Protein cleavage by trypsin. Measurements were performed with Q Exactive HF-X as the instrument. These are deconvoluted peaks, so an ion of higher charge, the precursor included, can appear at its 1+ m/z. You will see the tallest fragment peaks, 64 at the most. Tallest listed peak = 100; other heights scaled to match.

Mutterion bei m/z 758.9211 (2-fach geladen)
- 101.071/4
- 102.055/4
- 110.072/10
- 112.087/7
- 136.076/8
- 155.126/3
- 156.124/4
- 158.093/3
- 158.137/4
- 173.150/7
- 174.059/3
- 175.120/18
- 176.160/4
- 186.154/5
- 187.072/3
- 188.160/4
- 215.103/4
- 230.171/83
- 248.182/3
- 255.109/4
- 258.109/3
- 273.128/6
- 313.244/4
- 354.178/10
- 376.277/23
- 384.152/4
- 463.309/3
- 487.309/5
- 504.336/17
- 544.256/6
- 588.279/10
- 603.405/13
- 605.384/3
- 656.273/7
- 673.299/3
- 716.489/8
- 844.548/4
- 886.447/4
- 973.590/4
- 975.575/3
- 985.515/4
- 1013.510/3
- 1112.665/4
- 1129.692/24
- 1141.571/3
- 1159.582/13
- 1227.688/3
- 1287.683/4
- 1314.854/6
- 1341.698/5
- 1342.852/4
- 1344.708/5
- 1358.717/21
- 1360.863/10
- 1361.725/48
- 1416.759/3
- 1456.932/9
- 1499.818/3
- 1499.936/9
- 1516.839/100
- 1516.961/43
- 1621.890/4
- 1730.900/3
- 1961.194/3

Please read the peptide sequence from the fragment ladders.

A neutral mass of 1515.828 Da follows from the precursor at m/z 758.9211 with charge 2+.

Series: y; read from: C-terminus; start: water plus a proton (19.018):
y1 376.277: +357.259 = K(+229.16)
y2 504.336: +128.059 = Q
y3 603.405: +99.069 = V
y4 716.489: +113.084 = L/I
y5 844.548: +128.059 = Q
y6 973.590: +129.042 = E
y7 1129.692: +156.102 = R
Mass difference, last y ion to MH+: 387.14 = a gap (residues unknown)

b ions, from the N-terminus, starting at a proton (1.007):
b1 174.059: +173.052 = M with the terminal +42.01
b2 273.128: +99.069 = V
b4 544.256: +271.128 = possibly D + R (order not shown)
b5 673.299: +129.043 = E
b 1013.510: +340.211 = a gap (residues unknown)
b 1141.571: +128.061 = Q
How far from the last b ion to MH+ minus water? 357.25 = K(+229.16)

From b 273.128, y 1129.692 and the neutral mass: 115.02 = D

The matched peptide is (ac)-MVDREQLVQK(tmt), calculated mass 1515.828 Da. Telling L from I takes more than these masses.

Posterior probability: 0.99
Marked peaks:
y1: 376.277
y2: 504.336
y3: 603.405
y4: 716.489
y5: 844.548
y6: 973.590
y7: 1129.692
b1: 174.059
b2: 273.128
b4: 544.256
b5: 673.299
b8: 1013.510
b9: 1141.571
y2-17: 487.309
y7-17: 1112.665
y8-17: 1227.688
b5-17: 656.273
a8: 985.515
precursor: 1516.839
Q immonium: 101.071
E immonium: 102.055
R-17 immonium: 112.087
whole tag: 230.171